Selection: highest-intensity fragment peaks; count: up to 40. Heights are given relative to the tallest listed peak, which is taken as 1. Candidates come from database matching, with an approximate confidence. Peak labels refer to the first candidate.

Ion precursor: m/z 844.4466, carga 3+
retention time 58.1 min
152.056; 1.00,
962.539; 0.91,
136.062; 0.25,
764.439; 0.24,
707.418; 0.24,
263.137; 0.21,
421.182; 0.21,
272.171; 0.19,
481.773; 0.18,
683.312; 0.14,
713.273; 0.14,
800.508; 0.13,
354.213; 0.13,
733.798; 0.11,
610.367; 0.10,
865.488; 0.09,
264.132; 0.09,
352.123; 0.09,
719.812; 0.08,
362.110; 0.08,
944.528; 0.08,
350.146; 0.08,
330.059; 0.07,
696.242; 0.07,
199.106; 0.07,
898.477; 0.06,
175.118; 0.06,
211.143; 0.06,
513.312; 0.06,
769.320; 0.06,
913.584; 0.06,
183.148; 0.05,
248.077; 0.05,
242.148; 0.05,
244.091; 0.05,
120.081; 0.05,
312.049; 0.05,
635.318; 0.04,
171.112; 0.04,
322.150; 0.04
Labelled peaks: 175.12 (y1 +R), 513.31 (y4 +PQI), 610.37 (y5 +P), 707.42 (y6 +P), 354.21 (y6^2+), 764.44 (y7 +G), 865.49 (y8 +T), 962.54 (y9 +P), 481.77 (y9^2+), 362.11 (b3 +S(ph)PP), 898.48 (b8), 944.53 (y9-18), 264.13 (b3-98), 800.51 (b8-98), 913.58 (b9-98), 171.11 (PT-28 internal), 183.15 (PI-28 internal), 199.11 (PT internal), 211.14 (PI internal), 242.15 (IQ internal), 244.09 (QD internal)
Potential peptides: {"S(ph)PPKVPIVIQDDSLPTGPPPQIR": "90%"}
Mods: phosphorylation on S1 | Calculated monoisotopic mass: 2530.3196 Da | Precursor mass error: -0.7 ppm | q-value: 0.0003 | From protein: SUZ RNA-binding domain-containing (Szrd1, Q6NXN1) | Location: 39-61 | Species: Mus musculus | Precursor neutral mass: 2530.318 Da | Stretches of unproven order: S1-P3, K4-V8, I9-L14, P20-I22

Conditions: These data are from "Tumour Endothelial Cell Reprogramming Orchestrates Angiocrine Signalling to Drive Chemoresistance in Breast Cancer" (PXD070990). The sample derives from Mus musculus. The sample: strain: MMTV-PyMT tumour-derived cancer cells; material: cultured tumour epithelial cells; time: 2 days; extract: phosphopeptides (TiO2 enrichment). Protein digestion was performed with trypsin. Acquisition was done on Q Exactive.